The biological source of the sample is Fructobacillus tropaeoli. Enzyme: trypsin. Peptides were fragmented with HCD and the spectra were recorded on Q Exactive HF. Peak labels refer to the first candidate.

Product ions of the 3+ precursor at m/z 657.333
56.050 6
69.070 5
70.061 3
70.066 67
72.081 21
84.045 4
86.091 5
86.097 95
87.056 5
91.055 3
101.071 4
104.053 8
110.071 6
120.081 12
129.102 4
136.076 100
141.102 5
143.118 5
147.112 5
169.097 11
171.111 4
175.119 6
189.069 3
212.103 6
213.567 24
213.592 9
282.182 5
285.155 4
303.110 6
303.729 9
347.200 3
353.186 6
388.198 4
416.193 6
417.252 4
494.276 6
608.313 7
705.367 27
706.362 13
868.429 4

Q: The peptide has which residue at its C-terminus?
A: It is arginine (R).

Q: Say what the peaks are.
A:
  70.066 imm. P
  84.045 imm. E-H2O
  86.097 imm. L/I
  87.056 imm. N
  104.053 imm. M
  120.081 imm. F
  136.076 imm. Y
  141.102 int(PA-CO)
  169.097 int(PA)
  175.119 y1
  189.069 b2
  212.103 int(PN)
  282.182 int(PAI)
  285.155 int(GNL)
  303.110 b3
  347.200 y3
  353.186 y6²⁺
  388.198 a4
  416.193 b4
  494.276 y4
  608.313 y5
  705.367 y6
  868.429 y7

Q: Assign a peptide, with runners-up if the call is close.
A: MGNLIEYPAIYPNFTAR [99%]